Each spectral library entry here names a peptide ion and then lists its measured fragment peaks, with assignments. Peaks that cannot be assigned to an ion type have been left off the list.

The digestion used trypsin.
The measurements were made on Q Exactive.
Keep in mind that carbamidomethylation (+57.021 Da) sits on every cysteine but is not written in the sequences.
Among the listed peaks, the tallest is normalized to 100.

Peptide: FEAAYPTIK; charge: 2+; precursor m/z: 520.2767
(102.055,19) immonium E
(120.081,100) immonium F
(129.102,12) y1-18
(130.086,11) y1-17
(136.076,28) immonium Y
(147.113,18) y1
(171.113,4) internal PT-28
(181.097,5) internal PT-18
(199.108,4) internal PT
(242.185,1) y2-18
(249.123,53) a2
(259.107,8) b2-18
(260.196,9) y2
(277.118,19) b2
(294.181,4) internal PTI-18
(306.146,2) internal AAY
(312.192,1) internal PTI
(344.160,2) internal YPT-18
(348.155,4) b3
(361.247,1) y3
(362.172,2) internal YPT
(440.286,5) y4-18
(458.297,34) y4
(603.350,1) y5-18
(621.363,10) y5
(692.401,6) y6
(763.424,30) y7
(874.461,1) y8-18
(892.467,4) y8
Est. probability: 99%

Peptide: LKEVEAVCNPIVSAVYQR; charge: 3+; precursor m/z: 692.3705
(133.043,6) immonium C(cam)
(136.076,16) immonium Y
(175.119,19) y1
(183.149,34) internal PI-28
(201.124,21) internal EV-28
(211.144,8) internal PI
(229.119,16) internal EV
(240.134,5) internal KE-18
(242.186,5) b2
(258.146,4) internal KE
(371.228,6) b3
(399.223,25) internal VEAV
(466.240,8) y3
(470.303,5) b4
(565.307,19) y4
(636.343,18) y5
(670.374,7) b6
(723.379,70) y6
(769.441,16) b7
(822.449,100) y7
(935.519,6) y8
(1032.579,27) y9
(1043.515,27) b9
Est. probability: 99%

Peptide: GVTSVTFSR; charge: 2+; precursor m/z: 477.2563
(120.081,11) immonium F
(129.102,73) a2
(157.097,18) b2
(158.092,3) y1-17
(161.091,4) internal TS-28
(171.076,4) internal TS-18
(173.127,2) internal VT-28
(175.119,32) y1
(183.112,3) internal VT-18
(189.086,4) internal TS
(201.123,11) internal VT
(240.133,8) b3-18
(245.123,4) y2-17
(258.145,17) b3
(262.149,2) y2
(327.165,7) b4-18
(348.683,17) y6^2+
(392.191,2) y3-17
(409.219,8) y3
(468.253,3) prec-18^2+
(510.267,43) y4
(609.339,22) y5
(678.344,7) y6-18
(679.339,7) y6-17
(692.371,6) b7
(696.361,100) y6
(779.401,4) b8
(797.415,39) y7
Est. probability: 99%